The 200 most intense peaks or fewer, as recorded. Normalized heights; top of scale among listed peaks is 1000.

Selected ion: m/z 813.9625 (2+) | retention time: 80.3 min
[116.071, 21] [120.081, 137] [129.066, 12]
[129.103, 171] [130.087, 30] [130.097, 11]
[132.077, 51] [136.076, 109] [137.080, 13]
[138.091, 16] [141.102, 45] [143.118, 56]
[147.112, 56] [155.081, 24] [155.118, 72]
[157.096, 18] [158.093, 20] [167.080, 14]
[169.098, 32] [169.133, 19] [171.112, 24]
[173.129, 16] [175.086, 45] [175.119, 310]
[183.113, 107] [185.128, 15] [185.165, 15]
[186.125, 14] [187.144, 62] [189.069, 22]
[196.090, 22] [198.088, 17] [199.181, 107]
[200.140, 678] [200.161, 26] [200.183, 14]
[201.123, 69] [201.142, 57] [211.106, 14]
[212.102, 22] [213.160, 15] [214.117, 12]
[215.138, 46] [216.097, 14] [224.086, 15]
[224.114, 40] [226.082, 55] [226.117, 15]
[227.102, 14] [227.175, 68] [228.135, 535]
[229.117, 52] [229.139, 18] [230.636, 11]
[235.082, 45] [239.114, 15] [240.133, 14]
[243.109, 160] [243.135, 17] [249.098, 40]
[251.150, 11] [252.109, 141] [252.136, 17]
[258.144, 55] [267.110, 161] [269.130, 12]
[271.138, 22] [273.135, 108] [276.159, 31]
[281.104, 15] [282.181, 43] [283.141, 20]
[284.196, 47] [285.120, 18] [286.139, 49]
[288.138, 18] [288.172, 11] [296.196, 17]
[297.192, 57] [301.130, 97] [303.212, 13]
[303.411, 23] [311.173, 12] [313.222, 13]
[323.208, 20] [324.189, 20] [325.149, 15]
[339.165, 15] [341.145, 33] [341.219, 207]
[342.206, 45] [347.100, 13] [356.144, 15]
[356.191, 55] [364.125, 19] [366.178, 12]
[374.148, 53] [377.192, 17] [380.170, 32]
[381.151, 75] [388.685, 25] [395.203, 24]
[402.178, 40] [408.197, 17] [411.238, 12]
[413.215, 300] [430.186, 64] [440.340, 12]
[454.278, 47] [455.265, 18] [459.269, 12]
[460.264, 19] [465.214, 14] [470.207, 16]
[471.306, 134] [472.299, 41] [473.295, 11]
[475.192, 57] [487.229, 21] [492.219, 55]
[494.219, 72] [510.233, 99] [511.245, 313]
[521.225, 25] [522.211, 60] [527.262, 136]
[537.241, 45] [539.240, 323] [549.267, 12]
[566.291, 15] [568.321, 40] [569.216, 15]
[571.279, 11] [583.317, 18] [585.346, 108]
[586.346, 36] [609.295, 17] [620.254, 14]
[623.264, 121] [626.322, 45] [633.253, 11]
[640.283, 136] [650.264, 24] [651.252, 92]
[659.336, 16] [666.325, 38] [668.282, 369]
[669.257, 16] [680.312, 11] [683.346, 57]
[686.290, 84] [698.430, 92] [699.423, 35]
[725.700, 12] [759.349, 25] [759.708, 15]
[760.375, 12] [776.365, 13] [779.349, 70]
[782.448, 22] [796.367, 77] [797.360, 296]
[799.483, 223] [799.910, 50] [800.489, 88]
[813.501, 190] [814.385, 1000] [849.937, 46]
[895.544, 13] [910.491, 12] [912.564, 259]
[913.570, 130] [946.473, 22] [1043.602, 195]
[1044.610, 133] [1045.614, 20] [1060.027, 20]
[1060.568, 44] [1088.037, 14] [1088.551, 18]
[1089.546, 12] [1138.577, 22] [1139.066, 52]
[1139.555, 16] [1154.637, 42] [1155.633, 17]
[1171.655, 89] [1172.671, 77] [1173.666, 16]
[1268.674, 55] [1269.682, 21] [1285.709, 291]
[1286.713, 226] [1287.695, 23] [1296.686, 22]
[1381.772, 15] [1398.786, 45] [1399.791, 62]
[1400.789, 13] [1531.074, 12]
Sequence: unknown
Precursor neutral mass: 1625.910 Da

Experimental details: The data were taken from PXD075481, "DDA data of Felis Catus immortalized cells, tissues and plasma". Sample origin: Felis catus. The sample: material: brain tissue; health: healthy. Digestion enzyme: trypsin. Fragmentation: HCD; instrument: Q Exactive HF.